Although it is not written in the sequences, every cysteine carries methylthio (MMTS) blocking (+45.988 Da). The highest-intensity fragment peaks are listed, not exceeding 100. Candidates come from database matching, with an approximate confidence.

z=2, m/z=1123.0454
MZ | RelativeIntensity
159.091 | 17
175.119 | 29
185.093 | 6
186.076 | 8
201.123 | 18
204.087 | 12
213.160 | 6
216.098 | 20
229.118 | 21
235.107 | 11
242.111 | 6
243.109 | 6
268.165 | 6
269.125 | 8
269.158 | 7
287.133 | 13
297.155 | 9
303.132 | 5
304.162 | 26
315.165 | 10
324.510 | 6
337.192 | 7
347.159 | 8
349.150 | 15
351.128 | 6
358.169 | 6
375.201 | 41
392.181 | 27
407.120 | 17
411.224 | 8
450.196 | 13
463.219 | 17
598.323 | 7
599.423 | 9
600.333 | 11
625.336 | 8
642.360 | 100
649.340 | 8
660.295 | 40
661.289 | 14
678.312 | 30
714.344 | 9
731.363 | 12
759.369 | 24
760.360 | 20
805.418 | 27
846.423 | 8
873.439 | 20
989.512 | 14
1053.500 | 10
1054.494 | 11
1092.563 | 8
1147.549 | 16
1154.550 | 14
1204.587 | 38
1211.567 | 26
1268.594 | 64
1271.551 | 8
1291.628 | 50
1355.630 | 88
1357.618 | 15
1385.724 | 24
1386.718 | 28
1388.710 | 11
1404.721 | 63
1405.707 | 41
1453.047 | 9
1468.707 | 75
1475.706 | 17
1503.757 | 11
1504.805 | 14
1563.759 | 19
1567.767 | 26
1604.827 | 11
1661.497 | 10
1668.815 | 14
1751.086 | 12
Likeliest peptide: no reliable match
Measured neutral mass: 2244.076 Da

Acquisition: Species: Diaphorina citri. Proteins were digested with trypsin. Measurements were performed with Q Exactive as the instrument.